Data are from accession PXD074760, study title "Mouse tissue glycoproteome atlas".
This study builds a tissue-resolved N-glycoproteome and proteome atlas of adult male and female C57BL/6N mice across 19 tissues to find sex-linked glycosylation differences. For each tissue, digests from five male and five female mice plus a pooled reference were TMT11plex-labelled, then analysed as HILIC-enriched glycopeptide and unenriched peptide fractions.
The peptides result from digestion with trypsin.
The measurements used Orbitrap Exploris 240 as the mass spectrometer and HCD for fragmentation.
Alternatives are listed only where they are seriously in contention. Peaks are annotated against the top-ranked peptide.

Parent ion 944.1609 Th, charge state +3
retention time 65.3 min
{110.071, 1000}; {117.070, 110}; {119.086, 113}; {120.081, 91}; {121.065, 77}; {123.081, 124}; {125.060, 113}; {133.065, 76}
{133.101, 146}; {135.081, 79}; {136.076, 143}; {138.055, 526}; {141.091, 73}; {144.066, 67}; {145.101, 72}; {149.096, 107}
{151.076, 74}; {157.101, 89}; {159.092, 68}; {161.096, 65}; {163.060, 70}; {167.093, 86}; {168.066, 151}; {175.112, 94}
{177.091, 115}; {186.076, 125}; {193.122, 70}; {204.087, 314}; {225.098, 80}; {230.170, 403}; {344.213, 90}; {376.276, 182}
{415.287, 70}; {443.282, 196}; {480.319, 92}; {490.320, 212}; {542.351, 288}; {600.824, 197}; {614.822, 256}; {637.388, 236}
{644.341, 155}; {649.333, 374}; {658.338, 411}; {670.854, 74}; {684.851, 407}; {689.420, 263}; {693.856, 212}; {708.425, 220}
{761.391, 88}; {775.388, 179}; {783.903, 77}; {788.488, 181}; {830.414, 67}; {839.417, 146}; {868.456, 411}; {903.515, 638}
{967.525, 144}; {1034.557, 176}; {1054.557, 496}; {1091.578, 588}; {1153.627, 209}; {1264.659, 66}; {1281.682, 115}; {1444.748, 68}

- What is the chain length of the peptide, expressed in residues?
  Its length is 21 residues.

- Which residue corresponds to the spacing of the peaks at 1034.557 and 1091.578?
  For a gap of 57.021, the match is glycine (G), with residue mass 57.021.

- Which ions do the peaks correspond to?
  m/z 376.276: y1 +K[+229.1629]
m/z 490.320: y2 +N
m/z 637.388: y3 +F
m/z 708.425: y4 +A
m/z 868.456: y5 +C[+57.0215]
m/z 967.525: y6 +V
m/z 1054.557: y7 +S
m/z 1153.627: y8 +V
m/z 1281.682: y9 +Q
m/z 1444.748: y10 +Y
m/z 344.213: b1 +[+229.1629]-N
m/z 443.282: b2 +V
m/z 542.351: b3 +V
m/z 689.420: b4 +F
m/z 788.488: b5 +V
m/z 903.515: b6 +D
m/z 1034.557: b7 +M
m/z 1091.578: b8 +G
m/z 614.822: b9++ +H
m/z 658.338: b10++ +S
m/z 693.856: b11++ +A
m/z 775.388: b12++ +Y
m/z 839.417: b13++ +Q
m/z 1264.659: y9-NH3
m/z 649.333: b10-H2O++
m/z 684.851: b11-H2O++
m/z 830.414: b13-H2O++
m/z 415.287: a2
m/z 225.098: internal-HS
m/z 110.071: imm(H)
m/z 120.081: imm(F)
m/z 136.076: imm(Y)
m/z 230.170: whole tag

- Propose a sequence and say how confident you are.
  [+229.1629]-NVVFVDMGHSAYQVSVC[+57.0215]AFNK[+229.1629]
P(correct): 0.99

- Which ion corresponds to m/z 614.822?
  The peak at m/z 614.822 is b9++: the first 9 residues (NVVFVDMGH), charge 2+.

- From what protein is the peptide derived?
  Heat shock 70 kDa protein 4 (Hspa4, Q61316), residues 197 to 217.

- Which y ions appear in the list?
  y1, y2, y3, y4, y5, y6, y7, y8, y9 and y10.